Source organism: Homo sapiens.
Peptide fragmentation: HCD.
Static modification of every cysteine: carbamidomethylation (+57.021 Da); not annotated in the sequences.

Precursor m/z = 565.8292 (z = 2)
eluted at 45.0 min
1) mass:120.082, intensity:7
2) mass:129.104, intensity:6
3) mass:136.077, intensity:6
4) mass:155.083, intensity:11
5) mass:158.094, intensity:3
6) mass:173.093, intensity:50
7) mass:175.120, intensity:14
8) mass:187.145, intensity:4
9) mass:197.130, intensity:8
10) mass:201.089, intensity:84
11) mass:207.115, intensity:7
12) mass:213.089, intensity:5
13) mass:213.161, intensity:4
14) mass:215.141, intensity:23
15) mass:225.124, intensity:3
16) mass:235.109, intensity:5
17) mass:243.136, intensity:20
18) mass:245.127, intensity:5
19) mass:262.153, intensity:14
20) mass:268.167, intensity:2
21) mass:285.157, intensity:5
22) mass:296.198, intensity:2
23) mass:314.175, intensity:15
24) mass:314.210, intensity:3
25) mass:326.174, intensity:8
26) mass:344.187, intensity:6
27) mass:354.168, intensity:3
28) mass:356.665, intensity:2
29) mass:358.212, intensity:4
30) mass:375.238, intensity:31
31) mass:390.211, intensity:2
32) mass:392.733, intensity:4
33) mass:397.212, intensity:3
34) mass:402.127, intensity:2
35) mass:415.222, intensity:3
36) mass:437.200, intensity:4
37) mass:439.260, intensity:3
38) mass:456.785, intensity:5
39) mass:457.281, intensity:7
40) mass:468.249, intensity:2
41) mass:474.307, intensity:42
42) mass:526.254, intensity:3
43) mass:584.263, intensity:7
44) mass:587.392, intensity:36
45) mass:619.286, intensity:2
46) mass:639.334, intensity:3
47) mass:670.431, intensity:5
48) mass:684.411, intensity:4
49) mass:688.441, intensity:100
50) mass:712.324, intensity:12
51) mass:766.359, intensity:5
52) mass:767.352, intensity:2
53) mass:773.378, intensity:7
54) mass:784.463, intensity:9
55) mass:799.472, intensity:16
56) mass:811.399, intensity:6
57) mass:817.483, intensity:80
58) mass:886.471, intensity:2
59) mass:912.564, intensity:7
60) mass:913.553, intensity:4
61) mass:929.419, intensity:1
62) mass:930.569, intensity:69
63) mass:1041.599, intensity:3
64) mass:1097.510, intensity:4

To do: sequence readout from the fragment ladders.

The neutral mass calculated from the precursor m/z 565.8292 and charge 2+ is 1129.644 Da.

y ions in order from the C-terminus, measured from water plus a proton (19.018):
y1 175.120: +156.102 = R
y2 262.153: +87.033 = S
y3 375.238: +113.085 = L/I
y4 474.307: +99.069 = V
y5 587.392: +113.085 = L/I
y6 688.441: +101.049 = T
y7 817.483: +129.042 = E
y8 930.569: +113.086 = L/I
Delta mass, final y ion to intact peptide (MH+): 200.08 = perhaps A + E (order unknown)

b ladder, read from the N-terminal end, beginning with a proton (1.007):
b2 201.089: +200.082 = perhaps A + E (order unknown)
b3 314.175: +113.086 = L/I

Reading, N- to C-terminus: [200.082 Da]LETLVLSR (unresolved stretches are given as masses). Mass does not tell L from I, so L stands for either.

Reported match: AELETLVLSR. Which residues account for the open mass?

AE accounts for the 200.082 gap (calc. 200.080).
The peptide's calculated mass is 1129.634 Da.

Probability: 99%
Matched peaks: 158.09 = y(1)-NH3, 173.09 = a(2), 175.12 = y(1), 187.15 = internal TL-CO, 197.13 = internal TL-H2O, 201.09 = b(2), 213.16 = internal LV, 215.14 = internal TL, 225.12 = internal EL-H2O, 243.14 = internal EL, 245.13 = y(2)-NH3, 262.15 = y(2), 296.20 = internal TLV-H2O, 314.18 = b(3), 314.21 = internal TLV, 326.17 = internal LET-H2O, 344.19 = internal LET, 358.21 = y(3)-NH3, 375.24 = y(3), 456.79 = y(8)-H2O++, 457.28 = y(4)-NH3, 474.31 = y(4), 526.25 = b(5)-H2O, 587.39 = y(5), 639.33 = b(6)-H2O, 670.43 = y(6)-H2O, 688.44 = y(6), 799.47 = y(7)-H2O, 817.48 = y(7), 912.56 = y(8)-H2O, 930.57 = y(8), 1041.60 = y(9)-H2O